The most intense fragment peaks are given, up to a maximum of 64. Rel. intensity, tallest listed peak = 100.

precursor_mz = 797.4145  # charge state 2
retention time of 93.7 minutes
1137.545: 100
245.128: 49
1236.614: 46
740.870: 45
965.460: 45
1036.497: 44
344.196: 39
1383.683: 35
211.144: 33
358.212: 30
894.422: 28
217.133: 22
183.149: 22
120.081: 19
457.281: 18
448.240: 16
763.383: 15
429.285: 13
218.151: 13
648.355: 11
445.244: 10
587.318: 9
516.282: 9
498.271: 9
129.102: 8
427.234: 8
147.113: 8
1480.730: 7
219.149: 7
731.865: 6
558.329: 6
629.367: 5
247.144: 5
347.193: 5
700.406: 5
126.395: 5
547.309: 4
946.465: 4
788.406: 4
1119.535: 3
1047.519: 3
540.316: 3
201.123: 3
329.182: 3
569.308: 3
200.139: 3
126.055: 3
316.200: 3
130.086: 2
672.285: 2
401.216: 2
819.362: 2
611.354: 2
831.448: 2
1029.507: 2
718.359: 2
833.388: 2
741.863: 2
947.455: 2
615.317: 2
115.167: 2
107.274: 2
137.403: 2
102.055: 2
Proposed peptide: IPFVTAAMDTVTEAK
Confidence: 99%
Calculated mass: 1592.8120 Da | Error: +1.5 ppm | Intensity explained: 94% | Cleavages seen: 14 of 14 | Observed mass: 1592.814 Da | Residues the ladder does not order: none
Matched peaks: y1 (147.11), y2 (218.15), y3 (347.19), y4 (448.24), y5 (547.31), y6 (648.36), y7 (763.38), y8 (894.42), y9 (965.46), y10 (1036.50), y11 (1137.55), y12 (1236.61), y13 (1383.68), y14 (1480.73), y14²⁺ (740.87), b2 (211.14), b3 (358.21), b4 (457.28), b5 (558.33), b6 (629.37), b7 (700.41), b8 (831.45), b9 (946.47), b10 (1047.52), y1-H2O (129.10), y1-NH3 (130.09), y2-H2O (200.14), y2-NH3 (201.12), y3-H2O (329.18), y9-H2O (947.46), y11-H2O (1119.54), y14-H2O²⁺ (731.87), b5-H2O (540.32), b6-H2O (611.35), b10-H2O (1029.51), a2 (183.15), a4 (429.29), precursor-H2O²⁺ (788.41), int PF-CO (217.13), int FV-CO (219.15), int PF (245.13), int FV (247.14), int PFV (344.20), int PFVT (445.24), int PFVTA (516.28), int PFVTAA (587.32), imm E (102.06), imm F (120.08)

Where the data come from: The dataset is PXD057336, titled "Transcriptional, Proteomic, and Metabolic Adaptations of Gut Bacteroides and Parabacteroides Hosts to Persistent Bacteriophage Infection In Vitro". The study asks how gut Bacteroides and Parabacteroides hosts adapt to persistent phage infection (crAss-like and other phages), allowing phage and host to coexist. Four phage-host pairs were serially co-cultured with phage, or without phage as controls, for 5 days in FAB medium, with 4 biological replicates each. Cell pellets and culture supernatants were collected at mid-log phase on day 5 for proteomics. The protease here was trypsin. Fragmentation by HCD; spectra measured on Orbitrap Exploris 480.